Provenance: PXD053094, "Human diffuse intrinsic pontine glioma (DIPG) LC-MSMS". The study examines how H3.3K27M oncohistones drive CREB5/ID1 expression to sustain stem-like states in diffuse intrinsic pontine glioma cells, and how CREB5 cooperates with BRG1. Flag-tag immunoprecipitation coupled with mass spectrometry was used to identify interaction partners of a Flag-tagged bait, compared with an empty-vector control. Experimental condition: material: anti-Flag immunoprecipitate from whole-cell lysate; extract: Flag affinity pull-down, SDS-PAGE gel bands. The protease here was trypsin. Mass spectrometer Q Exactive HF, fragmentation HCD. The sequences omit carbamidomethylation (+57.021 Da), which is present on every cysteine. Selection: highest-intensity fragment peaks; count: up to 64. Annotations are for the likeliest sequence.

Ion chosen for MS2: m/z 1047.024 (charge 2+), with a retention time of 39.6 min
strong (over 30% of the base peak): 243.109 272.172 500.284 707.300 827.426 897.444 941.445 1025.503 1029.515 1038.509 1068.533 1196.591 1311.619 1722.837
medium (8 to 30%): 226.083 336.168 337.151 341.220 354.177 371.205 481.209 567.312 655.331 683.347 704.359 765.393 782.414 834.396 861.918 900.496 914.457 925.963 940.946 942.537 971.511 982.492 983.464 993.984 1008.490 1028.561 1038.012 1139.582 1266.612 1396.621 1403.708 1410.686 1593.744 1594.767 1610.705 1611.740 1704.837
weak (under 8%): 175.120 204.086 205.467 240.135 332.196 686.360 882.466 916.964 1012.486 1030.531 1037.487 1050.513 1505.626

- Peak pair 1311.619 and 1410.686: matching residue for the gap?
  The gap is 99.067, which matches valine (V), residue mass 99.068.

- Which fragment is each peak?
  332.196 -> y(3) +GQK; 500.284 -> y(5) +PA; 827.426 -> y(8) +PTE; 914.457 -> y(9) +S; 1068.533 -> y(11) +PG; 1139.582 -> y(12) +A; 1196.591 -> y(13) +G; 1311.619 -> y(14) +N[+0.9840]; 1410.686 -> y(15) +V; 1722.837 -> y(18) +PSQ; 861.918 -> y(18)++; 925.963 -> y(19)++ +K; 243.109 -> b(2) +NQ; 371.205 -> b(3) +K; 683.347 -> b(6) +PSQ; 782.414 -> b(7) +V; 897.444 -> b(8) +N[+0.9840]; 1025.503 -> b(10) +GA; 1266.612 -> b(13) +PGS; 1593.744 -> b(16) +PTE; 1050.513 -> y(11)-H2O; 1704.837 -> y(18)-H2O; 916.964 -> y(19)-H2O++; 226.083 -> b(2)-NH3; 354.177 -> b(3)-NH3; 765.393 -> b(7)-NH3; 1038.012 -> precursor-H2O++; 1038.509 -> precursor-NH3++

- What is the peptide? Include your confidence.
  NQKPSQVN[+0.9840]GAPGSPTEPAGQK 0.99

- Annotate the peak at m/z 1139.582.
  For m/z 1139.582, the assignment is y(12): the last 12 residues (APGSPTEPAGQK), charge 1+.

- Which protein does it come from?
  Myb-binding protein 1A (MYBBP1A, Q9BQG0), residues 1255 to 1275.

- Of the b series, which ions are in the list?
  b2, b3, b6, b7, b8, b10, b13 and b16.

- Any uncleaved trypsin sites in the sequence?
  Missed cleavages: none.